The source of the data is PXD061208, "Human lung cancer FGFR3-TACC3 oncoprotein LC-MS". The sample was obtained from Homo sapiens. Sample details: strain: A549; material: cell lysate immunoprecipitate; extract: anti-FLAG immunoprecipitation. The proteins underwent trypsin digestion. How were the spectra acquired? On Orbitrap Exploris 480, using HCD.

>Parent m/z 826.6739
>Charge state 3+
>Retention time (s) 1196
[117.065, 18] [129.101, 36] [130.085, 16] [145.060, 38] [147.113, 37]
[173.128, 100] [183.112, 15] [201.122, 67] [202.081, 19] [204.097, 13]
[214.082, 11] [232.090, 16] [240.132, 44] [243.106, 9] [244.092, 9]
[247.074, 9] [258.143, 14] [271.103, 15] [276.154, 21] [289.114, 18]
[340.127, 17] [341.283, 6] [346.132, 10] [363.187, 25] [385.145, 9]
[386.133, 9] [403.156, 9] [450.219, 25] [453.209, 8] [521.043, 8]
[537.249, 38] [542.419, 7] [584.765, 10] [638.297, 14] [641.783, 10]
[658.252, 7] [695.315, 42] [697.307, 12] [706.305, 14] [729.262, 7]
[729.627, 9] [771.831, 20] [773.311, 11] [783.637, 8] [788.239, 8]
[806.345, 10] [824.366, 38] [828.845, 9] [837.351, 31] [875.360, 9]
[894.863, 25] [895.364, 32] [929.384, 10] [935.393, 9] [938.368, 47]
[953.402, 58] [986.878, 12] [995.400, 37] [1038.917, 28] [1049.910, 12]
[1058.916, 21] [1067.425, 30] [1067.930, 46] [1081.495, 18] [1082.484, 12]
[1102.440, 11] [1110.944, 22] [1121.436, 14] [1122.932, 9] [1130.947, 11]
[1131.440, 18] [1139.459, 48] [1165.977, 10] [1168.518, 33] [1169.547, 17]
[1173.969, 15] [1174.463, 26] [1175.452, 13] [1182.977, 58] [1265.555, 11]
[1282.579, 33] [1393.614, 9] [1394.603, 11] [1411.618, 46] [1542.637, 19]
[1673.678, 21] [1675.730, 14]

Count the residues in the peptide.
24 residues.

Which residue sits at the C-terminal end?
Lysine, symbol K.

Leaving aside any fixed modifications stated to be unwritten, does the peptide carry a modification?
Negative.

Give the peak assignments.
y1 at 147.11, y2 at 276.15, y3 at 363.19, y4 at 450.22, y5 at 537.25, y6 at 638.30, y7 at 695.32, y8 at 824.37, y9 at 953.40, y10 at 1081.50, y11 at 1168.52, y11++ at 584.77, y12 at 1282.58, y12++ at 641.78, y13 at 1411.62, y13++ at 706.31, y14 at 1542.64, y14++ at 771.83, y15 at 1673.68, y15++ at 837.35, y16++ at 894.86, y17++ at 938.37, y18++ at 995.40, y19++ at 1038.92, y21++ at 1110.94, y22++ at 1139.46, y23++ at 1182.98, b2 at 201.12, b3 at 258.14, b11 at 1067.43, y1-H2O at 129.10, y1-NH3 at 130.09, y8-H2O at 806.35, y9-H2O at 935.39, y12-NH3 at 1265.56, y13-H2O at 1393.61, y13-NH3 at 1394.60, y13-H2O++ at 697.31, y15-NH3++ at 828.85, y17-H2O++ at 929.38, y18-NH3++ at 986.88, y20-NH3++ at 1058.92, y21-NH3++ at 1102.44, y22-NH3++ at 1130.95, y23-H2O++ at 1173.97, y23-NH3++ at 1174.46, b2-H2O at 183.11, b3-H2O at 240.13, b21-NH3++ at 1049.91, a2 at 173.13, int. SG-CO at 117.07, int. SG at 145.06, int. SN at 202.08, int. SGS-H2O at 214.08, int. SGS at 232.09, int. EN at 244.09, int. DM at 247.07, int. SNS-H2O at 271.10, int. SNS at 289.11, int. SGSN at 346.13, y16++ M+1 at 895.36, y22-NH3++ M+1 at 1131.44

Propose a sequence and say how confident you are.
ISGSGSNSDMMENSKEEGTSSSEK
Estimated confidence: high

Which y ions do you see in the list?
y1, y2, y3, y4, y5, y6, y7, y8, y9, y10, y11, y12, y13, y14, y15, y16, y17, y18, y19, y21, y22 and y23.